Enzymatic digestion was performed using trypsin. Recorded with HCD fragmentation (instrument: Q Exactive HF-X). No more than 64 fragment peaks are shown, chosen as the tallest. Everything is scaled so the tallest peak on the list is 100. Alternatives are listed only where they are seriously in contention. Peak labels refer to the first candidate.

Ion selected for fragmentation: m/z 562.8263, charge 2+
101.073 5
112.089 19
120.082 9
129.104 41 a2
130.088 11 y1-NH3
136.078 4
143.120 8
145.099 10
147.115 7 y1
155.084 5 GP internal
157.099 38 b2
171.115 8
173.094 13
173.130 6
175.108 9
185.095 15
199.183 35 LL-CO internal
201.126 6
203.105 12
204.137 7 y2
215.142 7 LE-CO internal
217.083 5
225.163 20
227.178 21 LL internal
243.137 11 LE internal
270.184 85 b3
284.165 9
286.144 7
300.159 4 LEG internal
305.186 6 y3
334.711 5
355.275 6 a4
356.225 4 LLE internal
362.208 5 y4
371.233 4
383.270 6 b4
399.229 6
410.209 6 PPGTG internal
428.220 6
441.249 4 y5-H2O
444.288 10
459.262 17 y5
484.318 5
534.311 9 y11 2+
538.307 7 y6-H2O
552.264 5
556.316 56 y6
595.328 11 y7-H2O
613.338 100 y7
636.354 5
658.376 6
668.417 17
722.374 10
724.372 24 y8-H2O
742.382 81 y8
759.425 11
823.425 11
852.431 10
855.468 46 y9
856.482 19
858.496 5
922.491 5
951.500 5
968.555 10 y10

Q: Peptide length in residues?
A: Length: 12 residues.

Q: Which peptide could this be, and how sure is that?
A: GVLLEGPPGTGK
Estimated probability: 99%

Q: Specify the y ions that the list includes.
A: y1, y2, y3, y4, y5, y6, y7, y8, y9, y10 and y11.

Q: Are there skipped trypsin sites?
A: Missed sites: 0.